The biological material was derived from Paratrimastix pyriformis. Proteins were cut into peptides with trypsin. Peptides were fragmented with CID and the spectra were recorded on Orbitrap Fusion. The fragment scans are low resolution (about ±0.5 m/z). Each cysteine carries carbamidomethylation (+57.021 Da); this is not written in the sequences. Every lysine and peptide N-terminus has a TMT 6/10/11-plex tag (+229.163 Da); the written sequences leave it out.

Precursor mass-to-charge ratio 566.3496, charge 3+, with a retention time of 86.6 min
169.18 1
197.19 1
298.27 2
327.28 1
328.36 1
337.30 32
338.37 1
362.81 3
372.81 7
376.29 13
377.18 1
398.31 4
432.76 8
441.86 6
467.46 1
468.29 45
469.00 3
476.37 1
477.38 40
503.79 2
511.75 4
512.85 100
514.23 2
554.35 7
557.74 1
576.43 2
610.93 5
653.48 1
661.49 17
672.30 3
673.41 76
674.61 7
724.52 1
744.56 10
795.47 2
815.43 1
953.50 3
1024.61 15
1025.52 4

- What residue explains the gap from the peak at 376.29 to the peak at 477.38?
  Here the gap is 101.09, a match for threonine (T) with its residue mass of 101.05.

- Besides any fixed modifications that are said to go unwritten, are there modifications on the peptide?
  The answer is no.

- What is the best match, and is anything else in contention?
  ALAPAAASAAPVTK (99%)

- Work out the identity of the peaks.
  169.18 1 ?
197.19 1 ?
298.27 2 ?
327.28 1 ?
328.36 1 ?
337.30 32 y4 2+
338.37 1 ?
362.81 3 b6 2+
372.81 7 y5 2+
376.29 13 y1
377.18 1 y1 13C
398.31 4 b7 2+
432.76 8 b8-H2O 2+
441.86 6 b8 2+
467.46 1 ?
468.29 45 b9-H2O 2+
469.00 3 ?
476.37 1 ?
477.38 40 y2
503.79 2 b10-H2O 2+
511.75 4 ?
512.85 100 b10 2+
514.23 2 ?
554.35 7 a4
557.74 1 ?
576.43 2 y3
610.93 5 b12 2+
653.48 1 b5
661.49 17 b13 2+
672.30 3 ?
673.41 76 y4
674.61 7 ?
724.52 1 b6
744.56 10 y5
795.47 2 b7
815.43 1 ?
953.50 3 b9
1024.61 15 b10
1025.52 4 b10 13C

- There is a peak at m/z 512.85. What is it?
  The peak at m/z 512.85 is the ion b10 2+, which here means the first 10 residues (ALAPAAASAA), charge 2+.